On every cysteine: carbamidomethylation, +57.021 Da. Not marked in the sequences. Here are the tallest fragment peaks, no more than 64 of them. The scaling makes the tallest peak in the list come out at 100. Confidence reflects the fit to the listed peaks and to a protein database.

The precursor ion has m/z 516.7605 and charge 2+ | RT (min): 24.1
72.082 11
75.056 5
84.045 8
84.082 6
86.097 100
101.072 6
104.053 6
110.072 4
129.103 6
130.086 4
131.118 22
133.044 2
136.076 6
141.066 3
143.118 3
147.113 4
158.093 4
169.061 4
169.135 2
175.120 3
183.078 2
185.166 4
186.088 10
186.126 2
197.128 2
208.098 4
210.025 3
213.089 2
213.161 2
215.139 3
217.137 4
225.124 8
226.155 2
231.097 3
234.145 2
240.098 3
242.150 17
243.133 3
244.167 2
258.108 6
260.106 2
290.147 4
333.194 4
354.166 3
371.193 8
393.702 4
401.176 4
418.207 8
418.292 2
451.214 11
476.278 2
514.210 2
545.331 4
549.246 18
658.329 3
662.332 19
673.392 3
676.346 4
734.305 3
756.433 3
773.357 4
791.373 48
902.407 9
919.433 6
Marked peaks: 290.147 -> y2 +RD, 418.207 -> y3 +Q, 549.246 -> y4 +M, 662.332 -> y5 +I, 791.373 -> y6 +E, 919.433 -> y7 +Q, 242.150 -> b2 +IQ, 371.193 -> b3 +E, 401.176 -> y3-NH3, 773.357 -> y6-H2O, 902.407 -> y7-NH3, 451.214 -> y7-H2O++, 225.124 -> b2-NH3, 354.166 -> b3-NH3, 215.139 -> EI-CO internal, 240.098 -> QE-H2O internal, 243.133 -> EI internal, 258.108 -> QE internal, 260.106 -> MQ internal, 84.045 -> Imm-E-H2O, 86.097 -> Imm-L/I, 101.072 -> Imm-Q, 104.053 -> Imm-M
Rank 1: IQEIMQRD (confidence 99%)
Formula: C42H73N13O15S | Protein: Large ribosomal subunit protein uL18 C-terminal eukaryotes domain-containing protein (FUG_LOCUS178998, A0A2H3GVD0) | Observed mass: 1031.506 Da | Residues the ladder does not order: R7-D8

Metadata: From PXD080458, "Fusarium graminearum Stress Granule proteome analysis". Species of origin: Fusarium graminearum. The study characterises heat shock-induced stress granule-like structures in the wheat pathogen Fusarium graminearum, using purification followed by RNA-seq and proteomics. Proteins in the stress granule-enriched fraction were compared with whole-cell lysate under heat shock to find putative stress granule components, such as the mRNA export factor FgYra1. The sample: extract: stress granule-enriched fraction. Cleavage enzyme: trypsin. Mass spectrometer: Q Exactive.